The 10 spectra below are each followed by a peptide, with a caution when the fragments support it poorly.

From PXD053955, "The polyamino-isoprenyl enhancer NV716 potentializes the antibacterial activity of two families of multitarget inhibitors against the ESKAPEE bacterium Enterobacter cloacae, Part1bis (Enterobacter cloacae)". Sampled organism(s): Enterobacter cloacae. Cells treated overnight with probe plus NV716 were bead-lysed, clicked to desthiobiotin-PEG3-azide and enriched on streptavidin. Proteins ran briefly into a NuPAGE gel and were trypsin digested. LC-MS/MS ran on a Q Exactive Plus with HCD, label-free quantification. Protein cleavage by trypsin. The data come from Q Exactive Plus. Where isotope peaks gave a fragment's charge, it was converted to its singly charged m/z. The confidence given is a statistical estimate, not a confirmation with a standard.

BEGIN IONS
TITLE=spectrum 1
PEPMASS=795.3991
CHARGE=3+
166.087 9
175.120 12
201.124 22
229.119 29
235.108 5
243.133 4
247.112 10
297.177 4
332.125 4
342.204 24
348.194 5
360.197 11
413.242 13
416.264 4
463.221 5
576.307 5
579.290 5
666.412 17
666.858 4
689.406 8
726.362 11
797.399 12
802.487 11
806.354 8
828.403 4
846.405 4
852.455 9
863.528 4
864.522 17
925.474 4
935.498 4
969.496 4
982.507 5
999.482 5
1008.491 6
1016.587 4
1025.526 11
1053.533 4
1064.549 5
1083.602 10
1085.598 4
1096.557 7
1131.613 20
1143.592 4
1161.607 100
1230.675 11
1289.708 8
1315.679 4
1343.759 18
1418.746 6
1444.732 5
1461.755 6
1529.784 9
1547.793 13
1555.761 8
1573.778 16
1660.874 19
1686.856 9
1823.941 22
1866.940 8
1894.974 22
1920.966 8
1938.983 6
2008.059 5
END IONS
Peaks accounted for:
175.120 y1
579.290 y4
726.362 y5
797.399 y6
982.507 y8
1053.533 y9
846.405 b8
332.125 b3-NH3
828.403 b8-H2O
1096.557 b20-H2O^2
Possible identities:
- QGYAEPSLK[hydroxyisobutyryl]AAEAGKAFQFER: 0.30
- none of these: 0.70
Precursor neutral mass: 2383.175 Da

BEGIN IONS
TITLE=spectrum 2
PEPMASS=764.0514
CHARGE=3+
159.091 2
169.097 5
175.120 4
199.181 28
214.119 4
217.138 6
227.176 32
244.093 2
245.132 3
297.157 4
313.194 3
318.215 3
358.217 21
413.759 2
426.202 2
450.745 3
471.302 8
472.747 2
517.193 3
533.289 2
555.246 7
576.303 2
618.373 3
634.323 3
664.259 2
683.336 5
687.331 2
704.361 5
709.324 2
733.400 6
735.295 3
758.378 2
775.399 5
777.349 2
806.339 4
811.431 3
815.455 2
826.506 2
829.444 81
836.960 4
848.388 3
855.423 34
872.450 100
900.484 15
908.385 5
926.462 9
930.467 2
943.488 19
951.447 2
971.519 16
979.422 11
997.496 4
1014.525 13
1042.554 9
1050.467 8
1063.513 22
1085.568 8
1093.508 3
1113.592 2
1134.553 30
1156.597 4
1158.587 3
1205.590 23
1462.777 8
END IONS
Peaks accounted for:
318.215 y2
576.303 y4
704.361 y5
775.399 y6
872.450 y7
943.488 y8
1014.525 y9
1085.568 y10
1156.597 y11
227.176 b2
358.217 b3
471.302 b4
618.373 b5
733.400 b6
1063.513 b10
1134.553 b11
1205.590 b12
687.331 y5-NH3
855.423 y7-NH3
926.462 y8-NH3
997.496 y9-NH3
634.323 y13-NH3^2
199.181 a2
758.378 p-NH3^3
169.097 AP internal
214.119 AAA internal
217.138 IM-CO internal
244.093 ADG internal
245.132 IM internal
297.157 PAQ internal
426.202 PAQE internal
555.246 PAQEE internal
Possible identities:
- LIMIFDSADGAAAAAPAQEEK[Carbamyl]K: 0.90
Chemical formula: C99H160N26O34S; Precursor mass error: +0.6 ppm; Matched intensity: 66%; Precursor neutral mass: 2289.132 Da; Stretches of unproven order: S7-G10, K21-K22

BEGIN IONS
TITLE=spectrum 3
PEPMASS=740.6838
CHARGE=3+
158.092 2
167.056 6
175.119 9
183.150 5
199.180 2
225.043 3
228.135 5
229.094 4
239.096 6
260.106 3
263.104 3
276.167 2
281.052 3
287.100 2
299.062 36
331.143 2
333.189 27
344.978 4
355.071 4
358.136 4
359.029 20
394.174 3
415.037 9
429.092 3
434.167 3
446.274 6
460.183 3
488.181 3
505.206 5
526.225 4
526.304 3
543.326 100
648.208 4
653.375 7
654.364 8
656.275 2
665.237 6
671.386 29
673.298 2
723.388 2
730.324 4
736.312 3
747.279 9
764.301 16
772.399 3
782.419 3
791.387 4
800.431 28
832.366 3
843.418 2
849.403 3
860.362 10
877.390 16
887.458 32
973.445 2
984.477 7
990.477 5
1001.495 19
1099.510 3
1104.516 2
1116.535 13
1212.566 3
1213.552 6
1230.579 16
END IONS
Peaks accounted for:
175.119 y1
276.167 y2
333.189 y3
446.274 y4
543.326 y5
671.386 y6
800.431 y7
887.458 y8
1001.495 y9
1116.535 y10
1230.579 y11
263.104 b2
434.167 b4
505.206 b5
665.237 b6
764.301 b7
877.390 b8
990.477 b9
1104.516 b10
158.092 y1-NH3
526.304 y5-NH3
653.375 y6-H2O
654.364 y6-NH3
782.419 y7-H2O
984.477 y9-NH3
1099.510 y10-NH3
1212.566 y11-H2O
1213.552 y11-NH3
488.181 b5-NH3
648.208 b6-NH3
747.279 b7-NH3
860.362 b8-NH3
973.445 b9-NH3
736.312 a7
228.135 LN internal
260.106 C[Carbamidomethyl]V internal
287.100 DGN internal
331.143 AC[Carbamidomethyl]V internal
358.136 DGNA internal
Possible identities:
- FDGNAC[Carbamidomethyl]VILNN[Deamidated]NSEQPIGTR: 0.95
Chemical formula: C92H146N28O34S; Precursor mass error: +0.8 ppm; Matched intensity: 75%; From protein: Large ribosomal subunit protein uL14 (rplN, A0A094XHP3); Organism: Enterobacter cloacae; Precursor neutral mass: 2219.030 Da; Stretches of unproven order: F1-D2, G3-N4

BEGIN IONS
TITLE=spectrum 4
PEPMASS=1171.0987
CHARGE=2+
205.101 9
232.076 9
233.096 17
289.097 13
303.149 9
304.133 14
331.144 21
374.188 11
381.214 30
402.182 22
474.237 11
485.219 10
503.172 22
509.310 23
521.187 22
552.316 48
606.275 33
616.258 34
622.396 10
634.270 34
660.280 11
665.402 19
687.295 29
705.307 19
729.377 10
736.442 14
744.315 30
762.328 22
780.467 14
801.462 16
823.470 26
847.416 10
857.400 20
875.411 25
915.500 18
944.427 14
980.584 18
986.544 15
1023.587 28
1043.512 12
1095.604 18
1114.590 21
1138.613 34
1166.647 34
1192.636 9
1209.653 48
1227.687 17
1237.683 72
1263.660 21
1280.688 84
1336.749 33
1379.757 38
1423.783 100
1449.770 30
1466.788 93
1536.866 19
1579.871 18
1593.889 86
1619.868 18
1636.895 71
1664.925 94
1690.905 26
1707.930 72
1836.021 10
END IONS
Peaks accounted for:
381.214 y3
552.316 y4
665.402 y5
736.442 y6
823.470 y7
1023.587 y9
1138.613 y10
1209.653 y11
1280.688 y12
1379.757 y13
1466.788 y14
1579.871 y15
1636.895 y16
1707.930 y17
233.096 b2
304.133 b3
521.187 b5
634.270 b6
705.307 b7
762.328 b8
875.411 b9
1263.660 y12-NH3
1449.770 y14-NH3
1619.868 y16-NH3
1690.905 y17-NH3
503.172 b5-H2O
616.258 b6-H2O
687.295 b7-H2O
744.315 b8-H2O
857.400 b9-H2O
944.427 b10-H2O
1043.512 b11-H2O
205.101 a2
606.275 a6
847.416 a9
232.076 AC[Carbamidomethyl] internal
289.097 AC[Carbamidomethyl]G internal
331.144 C[Carbamidomethyl]GI internal
402.182 AC[Carbamidomethyl]GI internal
Possible identities:
- TMAC[Carbamidomethyl]GIAGLSVAADSLSAIK[Carbamyl]YAK: 0.90
Chemical formula: C100H169N27O33S2; Precursor mass error: +0.5 ppm; Matched intensity: 63%; Precursor neutral mass: 2340.183 Da; Stretches of unproven order: T1-M2, C4-G5, S15-L16, Y21-K23

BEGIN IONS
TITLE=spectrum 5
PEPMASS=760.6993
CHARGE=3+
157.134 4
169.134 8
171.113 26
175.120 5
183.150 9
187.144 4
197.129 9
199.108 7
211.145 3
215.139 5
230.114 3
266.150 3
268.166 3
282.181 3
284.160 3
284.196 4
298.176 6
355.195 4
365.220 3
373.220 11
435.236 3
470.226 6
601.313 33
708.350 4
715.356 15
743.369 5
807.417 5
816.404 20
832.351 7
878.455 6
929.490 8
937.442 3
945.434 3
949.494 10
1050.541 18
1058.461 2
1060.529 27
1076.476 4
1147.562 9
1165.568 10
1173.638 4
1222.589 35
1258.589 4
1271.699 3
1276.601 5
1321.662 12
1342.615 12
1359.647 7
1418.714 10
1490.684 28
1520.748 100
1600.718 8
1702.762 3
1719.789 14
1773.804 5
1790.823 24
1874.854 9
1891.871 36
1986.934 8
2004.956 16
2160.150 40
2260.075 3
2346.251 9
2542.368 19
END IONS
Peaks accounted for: none
Possible identities: not identified
Precursor neutral mass: 2279.076 Da

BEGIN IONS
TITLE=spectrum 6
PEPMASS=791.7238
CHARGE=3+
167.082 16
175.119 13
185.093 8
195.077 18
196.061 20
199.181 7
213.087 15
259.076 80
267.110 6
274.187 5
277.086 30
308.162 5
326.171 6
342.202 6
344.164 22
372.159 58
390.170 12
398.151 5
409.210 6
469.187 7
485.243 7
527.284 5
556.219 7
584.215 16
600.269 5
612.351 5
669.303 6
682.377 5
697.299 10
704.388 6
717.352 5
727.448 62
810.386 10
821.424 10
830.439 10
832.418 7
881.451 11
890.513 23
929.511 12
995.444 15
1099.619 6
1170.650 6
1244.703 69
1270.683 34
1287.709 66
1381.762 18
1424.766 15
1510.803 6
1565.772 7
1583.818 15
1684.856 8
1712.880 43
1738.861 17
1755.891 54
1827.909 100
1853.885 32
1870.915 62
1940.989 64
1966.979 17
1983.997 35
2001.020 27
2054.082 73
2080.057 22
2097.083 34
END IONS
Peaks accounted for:
175.119 y1
727.448 y6
890.513 y7
1287.709 y10
1424.766 y11
1684.856 y13
1755.891 y14
1870.915 y15
1983.997 y16
2097.083 y17
277.086 b2
390.170 b3
1270.683 y10-NH3
1738.861 y14-NH3
1853.885 y15-NH3
1966.979 y16-NH3
2080.057 y17-NH3
213.087 b2-CH4SO
259.076 b2-H2O
326.171 b3-CH4SO
372.159 b3-H2O
485.243 b4-H2O
600.269 b5-H2O
267.110 EH internal
342.202 LLD internal
398.151 MEH internal
469.187 AMEH internal
Possible identities:
- EM[Oxidation]LLDAMEHPEK[Carbamyl]YPQLTIR: 0.75
- none of these: 0.25
Precursor neutral mass: 2372.150 Da

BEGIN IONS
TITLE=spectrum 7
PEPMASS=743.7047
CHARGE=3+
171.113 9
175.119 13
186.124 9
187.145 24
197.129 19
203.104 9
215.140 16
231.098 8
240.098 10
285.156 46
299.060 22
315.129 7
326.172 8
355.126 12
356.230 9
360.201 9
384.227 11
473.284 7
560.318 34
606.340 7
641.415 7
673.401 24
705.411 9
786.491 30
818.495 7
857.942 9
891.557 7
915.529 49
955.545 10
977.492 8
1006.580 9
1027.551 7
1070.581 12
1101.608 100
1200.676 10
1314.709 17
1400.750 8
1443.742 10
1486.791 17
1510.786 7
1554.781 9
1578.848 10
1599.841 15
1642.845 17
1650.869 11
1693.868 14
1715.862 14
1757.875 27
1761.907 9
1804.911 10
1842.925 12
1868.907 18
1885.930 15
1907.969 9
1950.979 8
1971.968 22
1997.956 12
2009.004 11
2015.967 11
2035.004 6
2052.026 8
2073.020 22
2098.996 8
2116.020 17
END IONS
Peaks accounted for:
175.119 y1
606.340 y4
705.411 y5
818.495 y6
955.545 y7
1070.581 y8
1314.709 y10
1443.742 y11
1642.845 y13
1757.875 y14
1885.930 y15
2116.020 y17
215.140 b2
641.415 y5-CH4SO
891.557 y7-CH4SO
1006.580 y8-CH4SO
1554.781 y12-NH3
1578.848 y13-CH4SO
1693.868 y14-CH4SO
1868.907 y15-NH3
1950.979 y16-CH4SO
1997.956 y16-NH3
2052.026 y17-CH4SO
2098.996 y17-NH3
197.129 b2-H2O
326.172 b3-H2O
187.145 a2
315.129 QDA internal
Possible identities:
- ITEQDAQEMIDHLVM[Oxidation]K[Carbamyl]LR: 0.90
Chemical formula: C93H157N27O32S2; Precursor mass error: -0.3 ppm; Matched intensity: 36%; Precursor neutral mass: 2228.092 Da; Stretches of unproven order: A6-Q7, M9-I10, M15-L17

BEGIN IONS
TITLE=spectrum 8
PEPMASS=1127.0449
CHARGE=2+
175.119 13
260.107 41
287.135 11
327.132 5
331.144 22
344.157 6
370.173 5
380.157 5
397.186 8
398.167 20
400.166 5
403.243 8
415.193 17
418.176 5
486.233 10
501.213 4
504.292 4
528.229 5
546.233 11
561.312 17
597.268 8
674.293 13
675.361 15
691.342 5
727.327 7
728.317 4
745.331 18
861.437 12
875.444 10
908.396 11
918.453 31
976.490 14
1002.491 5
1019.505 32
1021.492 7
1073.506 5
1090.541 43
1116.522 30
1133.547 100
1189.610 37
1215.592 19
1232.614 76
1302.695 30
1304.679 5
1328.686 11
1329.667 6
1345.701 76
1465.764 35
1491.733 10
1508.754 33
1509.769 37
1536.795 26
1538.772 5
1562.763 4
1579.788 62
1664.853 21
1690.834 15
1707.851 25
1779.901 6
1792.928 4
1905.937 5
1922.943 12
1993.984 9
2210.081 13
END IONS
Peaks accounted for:
175.119 y1
403.243 y3
504.292 y4
561.312 y5
675.361 y6
861.437 y7
918.453 y8
1019.505 y9
1133.547 y10
1232.614 y11
1345.701 y12
1508.754 y13
1579.788 y14
1707.851 y15
1922.943 y18
1993.984 y19
260.107 b2
331.144 b3
418.176 b4
546.233 b6
674.293 b7
745.331 b8
908.396 b9
1021.492 b10
1116.522 y10-NH3
1215.592 y11-NH3
1328.686 y12-NH3
1491.733 y13-NH3
1562.763 y14-NH3
1690.834 y15-NH3
1905.937 y18-NH3
400.166 b4-H2O
528.229 b6-H2O
727.327 b8-H2O
287.135 QAS internal
344.157 QASG internal
1509.769 y13 isotope
Possible identities:
- MQASGAQAYLVNTGWNGTGK[Carbamyl]R: 0.90
Chemical formula: C95H149N31O31S; Precursor mass error: -0.2 ppm; Matched intensity: 70%; Precursor neutral mass: 2252.075 Da; Stretches of unproven order: M1-Q2, G5-A6, G19-K20

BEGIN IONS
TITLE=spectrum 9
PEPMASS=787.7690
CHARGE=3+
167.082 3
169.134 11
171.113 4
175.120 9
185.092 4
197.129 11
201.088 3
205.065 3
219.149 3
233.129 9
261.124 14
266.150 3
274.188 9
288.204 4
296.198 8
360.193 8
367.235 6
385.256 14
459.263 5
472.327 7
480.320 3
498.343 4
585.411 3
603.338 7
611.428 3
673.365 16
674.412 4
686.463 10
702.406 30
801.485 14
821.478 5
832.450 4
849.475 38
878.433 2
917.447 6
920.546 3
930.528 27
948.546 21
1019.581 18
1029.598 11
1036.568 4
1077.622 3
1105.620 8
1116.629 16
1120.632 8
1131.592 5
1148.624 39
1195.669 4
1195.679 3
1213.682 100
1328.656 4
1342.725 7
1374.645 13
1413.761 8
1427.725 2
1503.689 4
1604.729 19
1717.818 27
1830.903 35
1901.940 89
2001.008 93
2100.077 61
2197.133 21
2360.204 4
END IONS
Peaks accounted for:
175.120 y1
288.204 y2
472.327 y4
585.411 y5
686.463 y6
801.485 y7
930.528 y8
1029.598 y9
1116.629 y10
1213.682 y11
1342.725 y12
1413.761 y13
603.338 b4
702.406 b5
849.475 b6
948.546 b7
1019.581 b8
1148.624 b9
1195.669 y11-H2O
832.450 b6-NH3
1131.592 b9-NH3
674.412 a5
821.478 a6
920.546 a7
1120.632 a9
167.082 PS-H2O internal
171.113 VA internal
185.092 PS internal
201.088 AE internal
Possible identities:
- RFQK[Carbamyl]VFVAEPSVEDTIAILR: 0.85
- none of these: 0.15
Chemical formula: C107H173N29O31; Precursor mass error: -0.0 ppm; Matched intensity: 44%; Precursor neutral mass: 2360.285 Da; Stretches of unproven order: R1-K4, A17-I18

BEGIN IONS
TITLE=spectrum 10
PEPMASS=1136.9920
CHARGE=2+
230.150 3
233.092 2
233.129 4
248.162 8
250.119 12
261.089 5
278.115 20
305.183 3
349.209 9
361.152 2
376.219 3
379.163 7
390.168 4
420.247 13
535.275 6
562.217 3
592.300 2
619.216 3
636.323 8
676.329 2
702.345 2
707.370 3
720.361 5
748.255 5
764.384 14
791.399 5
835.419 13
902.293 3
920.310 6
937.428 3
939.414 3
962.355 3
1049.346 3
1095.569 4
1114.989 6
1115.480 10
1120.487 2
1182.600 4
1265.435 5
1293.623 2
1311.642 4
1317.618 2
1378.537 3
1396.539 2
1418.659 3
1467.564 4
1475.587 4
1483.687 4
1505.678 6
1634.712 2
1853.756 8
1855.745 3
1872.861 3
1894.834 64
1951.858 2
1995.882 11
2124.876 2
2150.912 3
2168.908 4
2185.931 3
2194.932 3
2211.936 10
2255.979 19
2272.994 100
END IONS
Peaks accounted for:
248.162 y2
349.209 y3
420.247 y4
535.275 y5
636.323 y6
764.384 y8
835.419 y9
1095.569 y11
1182.600 y12
1311.642 y13
1505.678 y15
1634.712 y16
1894.834 y18
1995.882 y19
278.115 b2
379.163 b3
962.355 b8
1853.756 b17
230.150 y2-H2O
939.414 y18-NH3^2
261.089 b2-NH3
361.152 b3-H2O
250.119 a2
2272.994 p
390.168 PYE internal
Possible identities:
- NYTPYEGDESFLAGATDATTK with a sodium ion in place of a proton (+21.982 Da); the site is not settled: 0.90
Precursor neutral mass: 2271.969 Da